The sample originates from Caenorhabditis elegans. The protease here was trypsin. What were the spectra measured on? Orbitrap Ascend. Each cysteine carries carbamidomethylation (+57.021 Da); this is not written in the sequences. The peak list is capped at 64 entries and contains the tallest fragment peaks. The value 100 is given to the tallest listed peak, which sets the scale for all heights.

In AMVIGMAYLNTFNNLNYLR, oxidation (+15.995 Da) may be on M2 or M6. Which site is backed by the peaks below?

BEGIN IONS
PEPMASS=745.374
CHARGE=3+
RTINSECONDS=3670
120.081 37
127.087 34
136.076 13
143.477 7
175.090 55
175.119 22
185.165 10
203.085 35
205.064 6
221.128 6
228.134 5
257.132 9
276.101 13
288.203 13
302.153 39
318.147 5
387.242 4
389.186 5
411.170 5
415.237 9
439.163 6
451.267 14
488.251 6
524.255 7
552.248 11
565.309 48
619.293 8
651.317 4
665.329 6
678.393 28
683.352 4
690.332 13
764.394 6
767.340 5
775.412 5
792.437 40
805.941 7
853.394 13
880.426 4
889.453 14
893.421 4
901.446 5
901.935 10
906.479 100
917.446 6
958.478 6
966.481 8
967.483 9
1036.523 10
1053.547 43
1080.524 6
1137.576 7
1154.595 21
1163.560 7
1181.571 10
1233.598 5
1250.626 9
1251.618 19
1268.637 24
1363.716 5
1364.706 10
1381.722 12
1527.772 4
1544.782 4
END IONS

b2 at 203.085, b3 at 302.153 and b4 at 415.237 can be matched with the modification on M6, but not with it on M2. The location is M6: AMVIGM(+15.99)AYLNTFNNLNYLR.

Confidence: almost certain
Annotation: {"120.081": "F immonium", "136.076": "Y immonium", "175.090": "a2", "175.119": "y1", "203.085": "b2", "205.064": "int. GM(+15.99)", "228.134": "int. LN", "276.101": "int. GM(+15.99)A", "288.203": "y2", "302.153": "b3", "318.147": "int. IGM(+15.99)", "387.242": "a4", "389.186": "int. IGM(+15.99)A", "415.237": "b4", "439.163": "int. GM(+15.99)AY", "451.267": "y3", "565.309": "y4", "619.293": "b6", "678.393": "y5", "690.332": "b7", "775.412": "y6-NH3", "792.437": "y6", "853.394": "b8", "889.453": "y7-NH3", "901.446": "y15-H2O^2", "901.935": "y15-NH3^2", "906.479": "y7", "958.478": "y16-NH3^2", "966.481": "b9", "967.483": "b9 13C", "1036.523": "y8-NH3", "1053.547": "y8", "1080.524": "b10", "1137.576": "y9-NH3", "1154.595": "y9", "1163.560": "b11-H2O", "1181.571": "b11", "1250.626": "y10-H2O", "1251.618": "y10-NH3", "1268.637": "y10", "1363.716": "y11-H2O", "1364.706": "y11-NH3", "1381.722": "y11", "1544.782": "y12"}